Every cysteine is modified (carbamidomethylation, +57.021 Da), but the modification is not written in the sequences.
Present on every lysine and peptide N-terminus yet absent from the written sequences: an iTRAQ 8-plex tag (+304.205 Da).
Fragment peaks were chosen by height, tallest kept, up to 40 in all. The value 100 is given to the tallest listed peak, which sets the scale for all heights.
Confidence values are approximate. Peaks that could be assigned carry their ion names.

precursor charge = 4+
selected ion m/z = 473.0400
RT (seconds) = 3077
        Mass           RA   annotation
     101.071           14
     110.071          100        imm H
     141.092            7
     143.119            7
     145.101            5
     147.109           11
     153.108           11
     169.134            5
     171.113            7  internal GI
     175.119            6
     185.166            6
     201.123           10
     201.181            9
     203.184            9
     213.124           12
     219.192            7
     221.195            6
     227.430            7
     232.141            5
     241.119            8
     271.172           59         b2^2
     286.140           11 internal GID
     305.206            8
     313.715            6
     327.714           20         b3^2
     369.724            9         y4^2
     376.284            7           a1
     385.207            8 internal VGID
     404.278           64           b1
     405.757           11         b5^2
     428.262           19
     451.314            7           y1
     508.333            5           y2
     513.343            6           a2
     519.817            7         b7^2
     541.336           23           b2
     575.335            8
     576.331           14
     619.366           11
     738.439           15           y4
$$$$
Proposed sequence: VHLVGIDIFT[-18.0106]GK
Match confidence: probable, 85%
Elemental formula: C75[13C]14H145N21[15N]2O21
Theoretical neutral mass: 1888.1396 Da
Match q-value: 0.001
Order not fixed by the main ion series: V4-G5, I6-D7, F9-T10

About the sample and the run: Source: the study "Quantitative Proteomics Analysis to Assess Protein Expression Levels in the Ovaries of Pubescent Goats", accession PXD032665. Source organism: Capra hircus. The sample: strain: Anhui white goat; material: ovary; itraq mix: prepubertal and pubertal ovaries. The protein sample was treated with trypsin for digestion. Instrument for these spectra: Q Exactive HF.